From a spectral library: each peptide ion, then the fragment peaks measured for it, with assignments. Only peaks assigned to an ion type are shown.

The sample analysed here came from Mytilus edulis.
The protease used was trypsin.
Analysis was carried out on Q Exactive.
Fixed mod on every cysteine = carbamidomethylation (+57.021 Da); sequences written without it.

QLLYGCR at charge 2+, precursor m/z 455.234
[
[84.04,17] immonium Q-NH3
[86.10,100] immonium L/I
[101.07,9] a1
[136.08,43] immonium Y
[158.09,5] y1-NH3
[175.12,18] y1
[214.15,24] a2
[224.14,20] b2-H2O
[242.15,6] b2
[337.22,5] b3-H2O
[375.14,8] y3-NH3
[392.17,44] y3
[446.23,19] p-H2O²⁺
[538.21,6] y4-NH3
[555.23,68] y4
[668.32,58] y5
[781.40,5] y6
]
Confidence in the match: 99%

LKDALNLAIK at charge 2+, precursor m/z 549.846
[
[84.08,37] immonium K-NH3
[86.10,41] immonium L/I
[129.10,100] y1-H2O
[130.09,12] y1-NH3
[147.11,22] y1
[242.18,5] b2
[260.20,7] y2
[299.17,6] internal-ALN
[331.23,6] y3
[414.20,6] internal-DALN
[493.30,8] y9²⁺
[558.36,5] y5
[742.48,9] y7
[857.51,32] y8
]
Confidence in the match: 99%

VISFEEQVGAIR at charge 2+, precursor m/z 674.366
[
[101.07,5] immonium Q
[102.05,3] immonium E
[120.08,38] immonium F
[175.12,18] y1
[183.11,3] internal-IS-H2O
[185.16,58] a2
[201.12,5] internal-IS
[207.11,20] internal-SF-CO
[213.16,19] b2
[235.11,10] internal-SF
[258.11,3] internal-EQ
[277.12,4] internal-FE
[282.18,6] b3-H2O
[288.20,3] y2
[300.19,4] b3
[364.15,4] internal-SFE
[416.26,22] y4
[515.33,12] y5
[643.38,15] y6
[772.43,28] y7
[901.47,32] y8
[1048.54,21] y9
[1117.55,4] y10-H2O
[1135.57,100] y10
]
Confidence in the match: 99%

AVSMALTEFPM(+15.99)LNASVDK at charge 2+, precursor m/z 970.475
[
[143.12,18] a2
[240.13,23] b3-H2O
[258.14,37] b3
[262.14,16] y2
[290.12,31] internal-SMA
[448.24,21] y4
[460.22,23] b5
[472.22,16] internal-PM(+15.99)LN
[519.28,14] y5
[543.26,25] internal-PM(+15.99)LNA
[633.32,28] y6
[746.40,22] y7
[926.49,100] y9-CH4SO
[990.49,99] y9
[1073.56,63] y10-CH4SO
[1137.56,58] y10
[1202.60,29] y11-CH4SO
[1266.60,27] y11
[1303.65,55] y12-CH4SO
[1367.64,56] y12
[1416.73,24] y13-CH4SO
[1480.73,26] y13
[1487.77,20] y14-CH4SO
]
Confidence in the match: 99%